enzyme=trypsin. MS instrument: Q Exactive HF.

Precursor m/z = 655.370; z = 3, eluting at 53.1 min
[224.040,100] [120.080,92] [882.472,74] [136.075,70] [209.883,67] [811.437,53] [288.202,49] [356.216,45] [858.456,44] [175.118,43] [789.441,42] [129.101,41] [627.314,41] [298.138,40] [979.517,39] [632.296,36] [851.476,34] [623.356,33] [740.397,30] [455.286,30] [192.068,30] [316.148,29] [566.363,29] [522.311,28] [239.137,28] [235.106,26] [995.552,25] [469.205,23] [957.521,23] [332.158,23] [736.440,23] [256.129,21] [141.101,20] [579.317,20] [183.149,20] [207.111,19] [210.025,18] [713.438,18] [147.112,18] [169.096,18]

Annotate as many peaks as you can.
175.118 (y1 +R) | 288.202 (y2 +L) | 522.311 (y4 +PH) | 623.356 (y5 +T) | 736.440 (y6 +I) | 851.476 (y7 +D) | 979.517 (y8 +Q) | 169.096 (b2 +AP) | 332.158 (b3 +Y) | 141.101 (a2) | 136.075 (immonium Y)

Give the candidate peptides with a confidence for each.
APYLIAVSAVQDITPHLR 0.99

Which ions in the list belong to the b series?
b2 and b3.

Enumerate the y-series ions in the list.
y1, y2, y4, y5, y6, y7 and y8.

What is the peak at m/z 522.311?
m/z 522.311, ion y4, the last 4 residues (PHLR), charge 1+.